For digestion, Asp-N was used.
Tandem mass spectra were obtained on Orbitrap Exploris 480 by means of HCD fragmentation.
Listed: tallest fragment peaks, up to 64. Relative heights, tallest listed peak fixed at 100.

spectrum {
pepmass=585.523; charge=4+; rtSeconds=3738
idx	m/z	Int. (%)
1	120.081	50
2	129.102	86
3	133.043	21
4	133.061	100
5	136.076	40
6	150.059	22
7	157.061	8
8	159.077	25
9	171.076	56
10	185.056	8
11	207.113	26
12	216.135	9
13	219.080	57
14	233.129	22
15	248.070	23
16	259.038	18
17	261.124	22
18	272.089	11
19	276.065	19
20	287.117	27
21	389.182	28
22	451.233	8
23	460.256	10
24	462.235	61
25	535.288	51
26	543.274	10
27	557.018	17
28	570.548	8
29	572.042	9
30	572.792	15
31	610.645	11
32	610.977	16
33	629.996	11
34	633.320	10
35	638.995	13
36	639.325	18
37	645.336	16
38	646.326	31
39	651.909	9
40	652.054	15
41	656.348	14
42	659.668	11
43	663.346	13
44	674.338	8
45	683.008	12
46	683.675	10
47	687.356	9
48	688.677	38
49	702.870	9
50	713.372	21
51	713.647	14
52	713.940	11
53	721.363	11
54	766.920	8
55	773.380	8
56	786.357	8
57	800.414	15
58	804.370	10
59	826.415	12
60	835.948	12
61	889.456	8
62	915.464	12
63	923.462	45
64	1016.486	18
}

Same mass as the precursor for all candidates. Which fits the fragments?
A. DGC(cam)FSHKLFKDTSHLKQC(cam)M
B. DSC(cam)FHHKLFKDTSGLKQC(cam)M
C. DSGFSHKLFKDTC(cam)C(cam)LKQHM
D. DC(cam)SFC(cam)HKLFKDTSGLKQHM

Choice D, DC(cam)SFC(cam)HKLFKDTSGLKQHM.

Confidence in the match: 99%
Annotation:
120.081 immonium F
133.043 immonium C(cam)
150.059 y1
248.070 a2
276.065 b2
287.117 y2
451.233 y8 2+
543.274 y4
572.792 y10 2+
610.645 y15 3+
610.977 y15 3+ isotope
639.325 y5-NH3
646.326 y11 2+
656.348 y5
659.668 y16 3+
688.677 y17 3+
702.870 y12 2+
713.372 y6
766.920 y13 2+
800.414 y7
915.464 y15 2+
1016.486 y9